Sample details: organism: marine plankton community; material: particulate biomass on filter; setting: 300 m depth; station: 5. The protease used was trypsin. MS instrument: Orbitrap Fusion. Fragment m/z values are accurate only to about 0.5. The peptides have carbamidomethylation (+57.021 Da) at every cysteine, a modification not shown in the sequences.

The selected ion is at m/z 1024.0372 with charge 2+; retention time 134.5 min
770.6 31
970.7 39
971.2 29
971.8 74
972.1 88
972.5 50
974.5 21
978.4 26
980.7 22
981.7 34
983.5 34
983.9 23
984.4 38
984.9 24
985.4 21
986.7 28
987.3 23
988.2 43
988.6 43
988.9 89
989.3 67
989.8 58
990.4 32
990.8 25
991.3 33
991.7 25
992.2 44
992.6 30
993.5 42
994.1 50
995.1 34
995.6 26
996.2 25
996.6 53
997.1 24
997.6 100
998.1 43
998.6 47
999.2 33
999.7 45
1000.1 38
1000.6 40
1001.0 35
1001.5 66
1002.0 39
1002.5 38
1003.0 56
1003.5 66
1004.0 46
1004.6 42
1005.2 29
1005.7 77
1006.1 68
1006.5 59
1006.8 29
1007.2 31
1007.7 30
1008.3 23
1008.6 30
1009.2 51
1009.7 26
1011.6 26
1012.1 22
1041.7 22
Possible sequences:
- TSDVAGDGTTTATVLAQAIVR, probability 60%
Peak identities: 1006.5 [b11] | 970.7 [y9] | 770.6 [y7] | 1041.7 [y10]